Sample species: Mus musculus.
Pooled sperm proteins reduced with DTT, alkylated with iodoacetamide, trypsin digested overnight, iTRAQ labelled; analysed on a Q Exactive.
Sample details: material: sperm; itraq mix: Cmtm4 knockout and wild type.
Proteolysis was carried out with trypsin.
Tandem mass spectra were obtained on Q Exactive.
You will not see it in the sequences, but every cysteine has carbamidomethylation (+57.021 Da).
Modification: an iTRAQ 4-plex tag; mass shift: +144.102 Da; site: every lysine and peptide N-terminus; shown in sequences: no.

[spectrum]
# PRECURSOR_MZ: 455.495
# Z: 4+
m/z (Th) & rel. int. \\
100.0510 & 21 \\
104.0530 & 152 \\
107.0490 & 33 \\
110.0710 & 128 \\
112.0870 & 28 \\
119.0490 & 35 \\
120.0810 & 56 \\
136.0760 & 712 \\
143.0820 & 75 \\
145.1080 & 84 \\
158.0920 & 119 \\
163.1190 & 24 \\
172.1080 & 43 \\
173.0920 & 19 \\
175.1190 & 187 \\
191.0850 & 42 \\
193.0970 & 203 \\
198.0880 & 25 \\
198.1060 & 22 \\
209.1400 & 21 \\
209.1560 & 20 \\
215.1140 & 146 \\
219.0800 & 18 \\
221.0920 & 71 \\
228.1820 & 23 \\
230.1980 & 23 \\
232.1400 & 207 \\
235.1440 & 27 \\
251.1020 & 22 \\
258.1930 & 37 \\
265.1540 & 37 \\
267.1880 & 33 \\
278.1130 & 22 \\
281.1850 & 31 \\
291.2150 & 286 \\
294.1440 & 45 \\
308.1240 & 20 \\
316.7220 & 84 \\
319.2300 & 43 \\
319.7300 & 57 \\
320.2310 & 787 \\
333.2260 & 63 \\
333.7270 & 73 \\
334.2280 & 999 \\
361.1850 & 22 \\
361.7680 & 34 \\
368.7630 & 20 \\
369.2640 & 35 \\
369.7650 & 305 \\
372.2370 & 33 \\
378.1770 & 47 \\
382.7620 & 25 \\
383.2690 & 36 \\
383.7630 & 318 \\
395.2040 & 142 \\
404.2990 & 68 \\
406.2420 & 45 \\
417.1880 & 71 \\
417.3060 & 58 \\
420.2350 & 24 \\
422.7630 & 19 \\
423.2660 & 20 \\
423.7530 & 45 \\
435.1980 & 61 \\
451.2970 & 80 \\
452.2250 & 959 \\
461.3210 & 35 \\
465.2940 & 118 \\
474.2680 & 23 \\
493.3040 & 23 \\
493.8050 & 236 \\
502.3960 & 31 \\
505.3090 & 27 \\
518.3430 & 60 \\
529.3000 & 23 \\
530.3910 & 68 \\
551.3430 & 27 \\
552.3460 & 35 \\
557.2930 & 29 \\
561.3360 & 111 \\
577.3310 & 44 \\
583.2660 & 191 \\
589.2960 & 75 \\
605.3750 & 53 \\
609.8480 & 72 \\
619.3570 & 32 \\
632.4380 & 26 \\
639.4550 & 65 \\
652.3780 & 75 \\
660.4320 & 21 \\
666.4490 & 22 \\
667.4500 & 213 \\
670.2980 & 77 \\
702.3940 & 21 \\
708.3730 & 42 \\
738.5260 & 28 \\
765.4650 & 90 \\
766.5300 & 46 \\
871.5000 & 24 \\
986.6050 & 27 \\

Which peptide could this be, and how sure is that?
KIHVYGYSMGYGR - 99%

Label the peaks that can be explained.
b3^2	334.23
y4	452.23
immonium Y	136.08
b4^2	383.76
b6^2	493.81
b3	667.45
y2	232.14
internal YG-CO	193.10
y5	583.27
y1	175.12
immonium M	104.05
y2-NH3	215.11
y3	395.20
immonium H	110.07
y1-NH3	158.09
b5^2	465.29
cleaved tag	145.11
y6	670.30
b8-H2O^2	609.85
internal YG	221.09
y7^2	417.19
b2	530.39
a3	639.46
y4-NH3	435.20
b1	417.31
y3-NH3	378.18
internal SM-CO	191.09
a2	502.40
immonium R-NH3	112.09
b6	986.61
internal YS	251.10
y3^2	198.11
internal GYG	278.11
internal GYS	308.12
b1^2	209.16
internal SM	219.08